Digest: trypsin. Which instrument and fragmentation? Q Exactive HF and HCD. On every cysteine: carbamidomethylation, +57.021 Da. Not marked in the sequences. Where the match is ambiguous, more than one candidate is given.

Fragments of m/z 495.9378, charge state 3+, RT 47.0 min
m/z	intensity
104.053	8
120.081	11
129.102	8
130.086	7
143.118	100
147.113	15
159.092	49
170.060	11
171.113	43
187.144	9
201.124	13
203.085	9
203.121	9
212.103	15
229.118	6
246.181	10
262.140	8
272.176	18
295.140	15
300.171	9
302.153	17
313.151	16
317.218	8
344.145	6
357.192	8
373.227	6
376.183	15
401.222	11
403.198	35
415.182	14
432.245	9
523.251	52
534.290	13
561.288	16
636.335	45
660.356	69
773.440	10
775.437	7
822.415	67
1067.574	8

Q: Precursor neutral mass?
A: Computed: 1484.792 Da. Method: (m/z − 1.00728) × 3.

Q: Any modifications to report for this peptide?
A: No.

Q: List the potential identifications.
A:
* VAMVPNTIVEDAVK	99%

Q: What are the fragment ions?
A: 104.053: immonium M | 129.102: y1-H2O | 130.086: y1-NH3 | 143.118: a2 | 147.113: y1 | 171.113: b2 | 201.124: internal VE-CO | 203.085: internal AM | 212.103: internal PN | 229.118: internal VE | 246.181: y2 | 295.140: internal PNT-H2O | 302.153: b3 | 313.151: internal PNT | 317.218: y3 | 344.145: internal VED | 373.227: a4 | 401.222: b4 | 415.182: internal VEDA | 432.245: y4 | 534.290: y10-H2O²⁺ | 561.288: y5 | 660.356: y6 | 773.440: y7 | 1067.574: y10-H2O
Likely co-fragmented peptide: AVWLFNDK, 2+, precursor 496.76. Ions: 262.140: y2 | 357.192: b3 | 376.183: y3 | 523.251: y4 | 636.335: y5 | 822.415: y6